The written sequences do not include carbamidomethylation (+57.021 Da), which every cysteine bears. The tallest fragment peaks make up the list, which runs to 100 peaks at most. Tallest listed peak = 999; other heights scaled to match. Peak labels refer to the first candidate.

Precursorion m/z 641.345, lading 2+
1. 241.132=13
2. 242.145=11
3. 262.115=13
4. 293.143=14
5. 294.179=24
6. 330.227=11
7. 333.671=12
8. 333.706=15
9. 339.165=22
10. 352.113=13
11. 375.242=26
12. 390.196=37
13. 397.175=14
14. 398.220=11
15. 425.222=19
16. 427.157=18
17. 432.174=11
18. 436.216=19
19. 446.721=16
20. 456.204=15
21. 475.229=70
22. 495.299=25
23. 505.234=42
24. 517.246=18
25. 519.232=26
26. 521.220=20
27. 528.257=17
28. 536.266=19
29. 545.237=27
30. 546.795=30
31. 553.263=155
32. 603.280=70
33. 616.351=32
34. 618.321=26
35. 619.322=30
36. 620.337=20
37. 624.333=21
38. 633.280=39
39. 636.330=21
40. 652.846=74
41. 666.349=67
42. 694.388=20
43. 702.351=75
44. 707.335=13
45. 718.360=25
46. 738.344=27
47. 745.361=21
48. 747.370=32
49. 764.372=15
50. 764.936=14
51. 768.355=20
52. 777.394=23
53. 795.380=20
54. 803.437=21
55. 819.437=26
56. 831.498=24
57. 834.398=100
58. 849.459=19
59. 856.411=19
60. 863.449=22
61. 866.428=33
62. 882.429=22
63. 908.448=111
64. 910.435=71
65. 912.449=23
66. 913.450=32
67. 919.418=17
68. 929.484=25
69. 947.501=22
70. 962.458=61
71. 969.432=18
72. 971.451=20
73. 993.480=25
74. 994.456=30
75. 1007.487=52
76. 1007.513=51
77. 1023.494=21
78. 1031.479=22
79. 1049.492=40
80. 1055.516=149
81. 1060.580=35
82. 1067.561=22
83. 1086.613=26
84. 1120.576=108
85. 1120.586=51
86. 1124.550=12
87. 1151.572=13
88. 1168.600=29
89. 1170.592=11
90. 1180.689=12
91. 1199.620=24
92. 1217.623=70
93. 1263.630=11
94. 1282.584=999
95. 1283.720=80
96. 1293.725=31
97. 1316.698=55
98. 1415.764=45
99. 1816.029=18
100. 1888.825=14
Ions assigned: 390.196 is y3 +ENK, 553.263 is y4 +Y, 666.349 is y5 +L, 333.671 is y5^2, 908.448 is y7 +NQ, 1055.516 is y8 +F, 528.257 is y8^2, 1168.600 is y9 +L, 616.351 is b5, 1151.572 is y9-17
Sequences that fit:
1) ILFNQLYENK 90%
Chemical formula: C60H92N14O17; Theoretical neutral mass: 1280.6765 Da; Share of listed intensity explained: 15%; Protein: Dedicator of cytokinesis protein 1 (DOCK1, Q14185); Residues: 754-763; Protein's organism: Homo sapiens

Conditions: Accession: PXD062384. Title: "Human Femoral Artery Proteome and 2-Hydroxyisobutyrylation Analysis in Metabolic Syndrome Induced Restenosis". The biological material was derived from Homo sapiens. Proteins were subjected to digestion with trypsin. Instrument used: timsTOF Pro. Fragment m/z values are singly charged equivalents where a charge could be assigned, and as recorded otherwise.